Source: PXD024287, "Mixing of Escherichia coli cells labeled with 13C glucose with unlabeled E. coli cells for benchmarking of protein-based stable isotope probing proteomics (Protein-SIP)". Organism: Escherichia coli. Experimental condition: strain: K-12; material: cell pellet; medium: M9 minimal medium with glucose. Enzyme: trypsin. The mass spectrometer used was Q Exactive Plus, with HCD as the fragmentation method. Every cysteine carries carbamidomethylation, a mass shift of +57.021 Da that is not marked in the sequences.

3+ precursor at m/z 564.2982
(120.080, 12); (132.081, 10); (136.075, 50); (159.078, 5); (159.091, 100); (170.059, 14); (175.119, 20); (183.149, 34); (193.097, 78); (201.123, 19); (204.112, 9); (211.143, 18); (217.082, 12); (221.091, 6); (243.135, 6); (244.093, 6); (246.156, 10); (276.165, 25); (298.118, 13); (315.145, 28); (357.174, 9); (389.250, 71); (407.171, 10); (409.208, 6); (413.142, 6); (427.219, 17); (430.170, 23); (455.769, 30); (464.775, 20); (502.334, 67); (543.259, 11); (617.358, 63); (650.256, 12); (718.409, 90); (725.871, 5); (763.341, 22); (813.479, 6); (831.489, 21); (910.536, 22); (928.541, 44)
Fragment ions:
175.119	y(1)+
276.165	y(2)+
389.250	y(3)+
502.334	y(4)+
617.358	y(5)+
718.409	y(6)+
831.489	y(7)+
928.541	y(8)+
464.775	y(8)++
221.091	b(2)+
407.171	b(3)+
650.256	b(5)+
763.341	b(6)+
813.479	y(7)-H2O+
910.536	y(8)-H2O+
455.769	y(8)-H2O++
193.097	a(2)+
183.149	int. LP-CO
211.143	int. LP
217.082	int. TD
244.093	int. QD
315.145	int. WQ
357.174	int. QDL
427.219	int. PLTD
430.170	int. WQD
543.259	int. WQDL
136.075	immonium Y
159.091	immonium W
Call: GYWQDLPLTDILTR
Confidence in the match: 0.99
Close rivals: none close
Modified residues: none
Chemical formula: C78H119N19O23
Calculated monoisotopic mass: 1689.8726 Da
Explained intensity: 89%
Bonds covered: 11 of 13
Protein: Enterobactin synthase component E (entE, Q8XBV3)
Organism: Escherichia coli
Observed mass: 1689.873 Da